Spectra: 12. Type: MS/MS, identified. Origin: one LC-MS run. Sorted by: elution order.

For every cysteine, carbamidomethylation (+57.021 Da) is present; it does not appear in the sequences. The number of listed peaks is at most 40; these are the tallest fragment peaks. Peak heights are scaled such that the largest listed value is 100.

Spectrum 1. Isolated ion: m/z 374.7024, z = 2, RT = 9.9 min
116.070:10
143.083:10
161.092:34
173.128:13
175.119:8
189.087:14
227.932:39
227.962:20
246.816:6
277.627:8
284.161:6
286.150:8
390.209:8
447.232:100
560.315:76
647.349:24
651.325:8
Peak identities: 447.232 = y4, 560.315 = y5, 161.092 = a2, 647.349 = y6, 189.087 = b2, 390.209 = y3, 175.119 = y1, 286.150 = y2-NH3, 284.161 = b3-H2O
Shortlist:
1. TSLGSQR - firm, 99%
Modifications: none | Elemental formula: C29H53N11O12 | Precursor error: +3.6 ppm | Intensity explained: 71% | Measured neutral mass: 747.390 Da

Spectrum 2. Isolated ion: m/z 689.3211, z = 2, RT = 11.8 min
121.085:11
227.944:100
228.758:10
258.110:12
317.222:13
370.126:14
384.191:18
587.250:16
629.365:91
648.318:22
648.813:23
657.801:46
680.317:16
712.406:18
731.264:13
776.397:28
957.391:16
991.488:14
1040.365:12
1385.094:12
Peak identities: 629.365 = y6, 776.397 = y7, 712.406 = y7-CH4SO, 384.191 = PSQA internal, 680.317 = prec-H2O 2+, 370.126 = b3-NH3, 991.488 = y9, 317.222 = y3, 731.264 = b6-H2O, 258.110 = b2
Shortlist:
1. QEESQM(ox)PSQAVK - good, 90%
Modifications: oxidation on M6 | Elemental formula: C55H92N16O23S | Precursor error: +2.5 ppm | Intensity explained: 47% | Measured neutral mass: 1376.628 Da

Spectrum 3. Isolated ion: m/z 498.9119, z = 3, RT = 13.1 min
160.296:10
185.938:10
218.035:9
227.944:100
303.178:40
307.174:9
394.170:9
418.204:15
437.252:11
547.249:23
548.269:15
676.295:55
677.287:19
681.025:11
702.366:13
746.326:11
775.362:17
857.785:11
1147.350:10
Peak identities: 676.295 = y5, 303.178 = y2, 547.249 = y4, 775.362 = y6, 418.204 = y3, 702.366 = b6-H2O
Shortlist:
1. KYQQATVEEDQR - good, 90%
Modifications: none | Elemental formula: C62H99N19O24 | Precursor error: +1.9 ppm | Intensity explained: 41% | Measured neutral mass: 1493.714 Da

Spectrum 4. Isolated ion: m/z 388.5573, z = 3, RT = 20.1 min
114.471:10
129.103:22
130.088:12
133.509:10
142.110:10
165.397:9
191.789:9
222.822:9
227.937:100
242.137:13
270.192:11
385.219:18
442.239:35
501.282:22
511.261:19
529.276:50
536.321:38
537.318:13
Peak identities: 529.276 = b5, 536.321 = y4, 442.239 = b4, 129.103 = y1-H2O, 511.261 = b5-H2O, 385.219 = b3, 130.088 = y1-NH3, 270.192 = b2
Shortlist:
1. RLDGSVNFKK - firm, 99%
Modifications: none | Elemental formula: C51H86N16O15 | Precursor error: +3.6 ppm | Intensity explained: 50% | Measured neutral mass: 1162.650 Da

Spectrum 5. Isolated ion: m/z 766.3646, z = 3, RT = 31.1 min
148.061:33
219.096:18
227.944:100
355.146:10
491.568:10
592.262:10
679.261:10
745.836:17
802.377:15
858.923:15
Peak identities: 148.061 = y1, 219.096 = y2, 745.836 = b13 2+, 858.923 = b15 2+, 802.377 = b14 2+
Shortlist:
1. ALEKQNSAYNM(ox)HSLLSSTSAE - good, 90%
Modifications: oxidation on M11 | Elemental formula: C95H153N27O37S | Precursor error: +3.4 ppm | Intensity explained: 41% | Measured neutral mass: 2296.072 Da

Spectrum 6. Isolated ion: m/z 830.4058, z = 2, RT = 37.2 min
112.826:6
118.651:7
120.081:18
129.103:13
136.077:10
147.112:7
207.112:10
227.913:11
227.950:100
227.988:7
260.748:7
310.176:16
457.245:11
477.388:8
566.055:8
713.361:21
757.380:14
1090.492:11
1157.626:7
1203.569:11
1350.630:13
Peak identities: 713.361 = y11 2+, 120.081 = imm. F, 310.176 = y2, 1350.630 = b11, 129.103 = y1-H2O, 1090.492 = b9, 1203.569 = b10, 457.245 = y3, 207.112 = a2, 136.077 = imm. Y, 147.112 = y1
Shortlist:
1. FSPENTREELFYK - good, 90%
Modifications: none | Elemental formula: C76H110N18O24 | Precursor error: +1.8 ppm | Intensity explained: 45% | Measured neutral mass: 1658.797 Da

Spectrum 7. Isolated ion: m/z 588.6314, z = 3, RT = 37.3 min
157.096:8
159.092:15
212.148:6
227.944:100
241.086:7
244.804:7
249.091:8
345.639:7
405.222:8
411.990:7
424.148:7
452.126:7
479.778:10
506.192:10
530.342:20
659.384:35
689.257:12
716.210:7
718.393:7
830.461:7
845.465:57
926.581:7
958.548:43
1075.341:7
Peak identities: 845.465 = y6, 958.548 = y7, 659.384 = y5, 530.342 = y4, 159.092 = imm. W, 689.257 = b6-H2O, 506.192 = b4, 479.778 = y7 2+, 249.091 = b2
Shortlist:
1. M(ox)TQENSVLWENIRK - good, 90%
Modifications: oxidation on M1 | Elemental formula: C75H122N22O25S | Precursor error: +2.9 ppm | Intensity explained: 52% | Measured neutral mass: 1762.872 Da

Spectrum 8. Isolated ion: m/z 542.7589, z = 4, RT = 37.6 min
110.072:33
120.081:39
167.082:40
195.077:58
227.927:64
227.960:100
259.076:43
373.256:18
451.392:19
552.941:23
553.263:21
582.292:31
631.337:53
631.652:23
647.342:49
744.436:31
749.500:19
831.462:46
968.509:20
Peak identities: 631.337 = y5, 647.342 = y11 2+, 831.462 = y7, 259.076 = b2-H2O, 120.081 = imm. F, 110.072 = imm. H, 744.436 = y6, 582.292 = y15 3+, 968.509 = y8, 373.256 = y3
Shortlist:
1. EM(ox)FAQDHPEVHSLEEVVR - good, 90%
Modifications: oxidation on M2 | Elemental formula: C93H142N26O32S | Precursor error: +2.8 ppm | Intensity explained: 50% | Measured neutral mass: 2167.006 Da

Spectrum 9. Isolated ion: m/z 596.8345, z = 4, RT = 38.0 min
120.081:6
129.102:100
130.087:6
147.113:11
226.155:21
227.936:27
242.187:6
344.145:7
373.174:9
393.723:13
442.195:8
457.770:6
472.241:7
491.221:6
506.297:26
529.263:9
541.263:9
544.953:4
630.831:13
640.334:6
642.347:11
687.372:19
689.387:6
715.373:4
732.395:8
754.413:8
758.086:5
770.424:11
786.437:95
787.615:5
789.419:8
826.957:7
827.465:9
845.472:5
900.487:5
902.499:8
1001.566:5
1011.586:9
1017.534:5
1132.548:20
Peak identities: 129.102 = y1-H2O, 786.437 = y7, 506.297 = y9 2+, 226.155 = PK internal, 687.372 = b12 2+, 393.723 = y7 2+, 147.113 = y1, 770.424 = y14 2+, 827.465 = b7-H2O, 1011.586 = y9, 541.263 = PSQEV internal, 373.174 = KED internal, 732.395 = b6, 442.195 = PSQE internal, 902.499 = b8, 472.241 = b4, 344.145 = DDL internal, 689.387 = y6, 242.187 = b2, 640.334 = PSQEVV internal, 120.081 = imm. F, 130.087 = y1-NH3, 457.770 = y8 2+, 845.472 = b7, 1001.566 = b9, 715.373 = b6-NH3
Shortlist:
1. LKDDLFLGVKEDPKPSQEVVK - firm, 99%
Modifications: none | Elemental formula: C108H178N26O34 | Precursor error: +3.8 ppm | Intensity explained: 76% | Measured neutral mass: 2383.309 Da

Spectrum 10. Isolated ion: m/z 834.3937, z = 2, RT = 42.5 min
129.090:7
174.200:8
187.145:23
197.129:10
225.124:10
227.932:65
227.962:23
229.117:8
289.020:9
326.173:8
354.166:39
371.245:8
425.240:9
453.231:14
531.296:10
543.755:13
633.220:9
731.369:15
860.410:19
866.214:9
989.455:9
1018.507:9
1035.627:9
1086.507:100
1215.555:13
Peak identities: 1086.507 = y9, 354.166 = b3, 860.410 = y7, 731.369 = y6, 453.231 = b4, 543.755 = y9 2+, 1215.555 = y10, 197.129 = a2, 531.296 = y4, 225.124 = b2, 425.240 = a4, 989.455 = y8, 229.117 = EV internal, 326.173 = a3
Shortlist:
1. (pyro)-QLEVEPEEAELENR - firm, 99%
Modifications: cyclisation to pyroglutamate on the N-terminus | Elemental formula: C70H110N18O29 | Precursor error: +2.5 ppm | Intensity explained: 61% | Measured neutral mass: 1666.773 Da

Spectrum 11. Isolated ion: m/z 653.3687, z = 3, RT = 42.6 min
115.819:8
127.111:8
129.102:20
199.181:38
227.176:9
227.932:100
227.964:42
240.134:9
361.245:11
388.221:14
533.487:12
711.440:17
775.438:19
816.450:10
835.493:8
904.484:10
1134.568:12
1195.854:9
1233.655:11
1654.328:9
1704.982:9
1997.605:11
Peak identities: 199.181 = a2, 129.102 = y1-H2O, 775.438 = y7, 711.440 = y7-CH4SO, 388.221 = y7 2+, 1134.568 = y10, 361.245 = y3, 1233.655 = y11, 904.484 = y8, 227.176 = b2
Shortlist:
1. LIQLEKVTEEPM(ox)GITLK - good, 90%
Modifications: oxidation on M12 | Elemental formula: C87H152N20O28S | Precursor error: +1.9 ppm | Intensity explained: 40% | Measured neutral mass: 1957.084 Da

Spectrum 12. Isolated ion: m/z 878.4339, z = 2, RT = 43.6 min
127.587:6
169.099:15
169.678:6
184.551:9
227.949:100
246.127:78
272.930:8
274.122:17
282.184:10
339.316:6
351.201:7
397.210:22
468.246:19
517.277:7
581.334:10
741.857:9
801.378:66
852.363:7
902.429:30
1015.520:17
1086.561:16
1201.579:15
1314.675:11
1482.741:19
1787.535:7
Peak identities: 246.127 = a2, 801.378 = y7, 902.429 = y8, 397.210 = PALD internal, 468.246 = PALDA internal, 1482.741 = y14, 274.122 = b2, 1015.520 = y9, 1086.561 = y10, 1201.579 = y11, 169.099 = PA internal, 1314.675 = y12, 282.184 = IPA internal, 581.334 = PALDAL internal
Shortlist:
1. CIPALDALTPANEDQK - good, 90%
Modifications: only the fixed ones | Elemental formula: C74H122N20O27S | Precursor error: +1.3 ppm | Intensity explained: 66% | Measured neutral mass: 1754.853 Da

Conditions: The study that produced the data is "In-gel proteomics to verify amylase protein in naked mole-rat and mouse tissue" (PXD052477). The study's record names Mus musculus and Heterocephalus glaber. Conditions of this sample: extract: in-gel tryptic digest. The protein sample was treated with trypsin for digestion. Instrument: Orbitrap Exploris 480 (fragmentation by HCD).